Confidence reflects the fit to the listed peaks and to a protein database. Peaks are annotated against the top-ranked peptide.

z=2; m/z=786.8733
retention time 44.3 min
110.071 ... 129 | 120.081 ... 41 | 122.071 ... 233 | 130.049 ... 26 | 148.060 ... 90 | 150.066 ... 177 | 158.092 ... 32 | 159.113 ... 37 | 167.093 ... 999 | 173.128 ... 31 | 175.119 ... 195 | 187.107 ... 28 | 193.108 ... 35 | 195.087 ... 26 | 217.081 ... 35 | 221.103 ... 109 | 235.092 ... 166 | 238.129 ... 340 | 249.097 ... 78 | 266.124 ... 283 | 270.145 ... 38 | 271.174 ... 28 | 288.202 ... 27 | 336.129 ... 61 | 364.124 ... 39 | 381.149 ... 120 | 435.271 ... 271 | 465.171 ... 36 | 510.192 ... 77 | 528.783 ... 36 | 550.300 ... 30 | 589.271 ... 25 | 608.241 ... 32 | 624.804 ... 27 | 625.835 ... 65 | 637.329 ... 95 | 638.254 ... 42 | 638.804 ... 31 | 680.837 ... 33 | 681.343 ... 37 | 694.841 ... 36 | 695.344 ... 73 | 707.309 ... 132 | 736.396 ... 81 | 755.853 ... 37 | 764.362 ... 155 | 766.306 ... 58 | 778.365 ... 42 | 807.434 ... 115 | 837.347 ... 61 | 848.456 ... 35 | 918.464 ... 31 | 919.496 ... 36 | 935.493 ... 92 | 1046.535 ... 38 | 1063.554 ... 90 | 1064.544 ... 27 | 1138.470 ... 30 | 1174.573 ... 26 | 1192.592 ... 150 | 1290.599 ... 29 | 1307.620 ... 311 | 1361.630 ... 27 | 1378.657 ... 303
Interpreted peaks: y1 175.119 | y2 288.202 | y3 435.271 | y4 550.300 | y5 637.329 | y6 736.396 | y7 807.434 | y8 935.493 | y9 1063.554 | y10 1192.592 | y11 1307.620 | y12 1378.657 | b1 195.087 | b2 266.124 | b3 381.149 | b4 510.192 | b5 638.254 | b6 766.306 | b7 837.347 | b10 1138.470 | y1-NH3 158.092 | y2-NH3 271.174 | y8-NH3 918.464 | y10-H2O 1174.573 | y11-NH3 1290.599 | y12-NH3 1361.630 | a1 167.093 | a2 238.129 | prec-NH3(2+) 778.365 | int VS-CO 159.113 | int VS 187.107 | immonium H 110.071 | immonium F 120.081
Top hit: [Carbamidomethyl]-HADEQQAVSDFIR (45%); else H[Carbamidomethyl]ADEQQAVSDFIR (40%)
Same sequence; the site is what is uncertain.
Protein: Ribose import ATP-binding protein RbsA 1 (rbsA1, Q8XAW7) | Residues: 368-380 | Organism: Escherichia coli | Measured neutral mass: 1571.732 Da

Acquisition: Sample origin: Escherichia coli. Digest: trypsin. Which instrument and fragmentation? Q Exactive and HCD.